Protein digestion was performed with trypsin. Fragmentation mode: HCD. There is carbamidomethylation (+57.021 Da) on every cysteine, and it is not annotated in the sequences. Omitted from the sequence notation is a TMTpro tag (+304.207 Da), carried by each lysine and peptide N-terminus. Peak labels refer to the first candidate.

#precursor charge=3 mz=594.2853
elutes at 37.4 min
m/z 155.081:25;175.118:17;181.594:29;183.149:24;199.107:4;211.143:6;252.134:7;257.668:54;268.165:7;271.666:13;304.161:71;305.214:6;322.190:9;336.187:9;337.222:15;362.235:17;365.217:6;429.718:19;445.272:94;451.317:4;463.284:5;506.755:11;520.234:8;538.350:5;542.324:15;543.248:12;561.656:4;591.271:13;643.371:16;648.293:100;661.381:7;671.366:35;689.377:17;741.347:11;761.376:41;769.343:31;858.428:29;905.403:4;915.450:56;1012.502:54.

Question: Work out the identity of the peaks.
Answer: 175.12 is y1; 304.16 is y2; 520.23 is y4; 591.27 is y5; 648.29 is y6; 761.38 is y7; 858.43 is y8; 429.72 is y8^2; 915.45 is y9; 1012.50 is y10; 506.76 is y10^2; 362.24 is b1; 543.25 is b2; 769.34 is b4; 445.27 is b2-H3PO4; 542.32 is b3-H3PO4; 671.37 is b4-H3PO4; 905.40 is b6-H2O; 741.35 is a4; 155.08 is PG internal; 183.15 is PL-CO internal; 211.14 is PL internal; 252.13 is PGP internal; 268.17 is GPL internal; 365.22 is PGPL internal; 305.21 is whole tag

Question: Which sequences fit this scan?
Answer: GT[+79.9663]PEPGPLGATDER
Match confidence: very strong, 99%

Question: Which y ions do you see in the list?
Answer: y1, y2, y4, y5, y6, y7, y8, y9 and y10.

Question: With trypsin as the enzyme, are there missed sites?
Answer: No missed sites.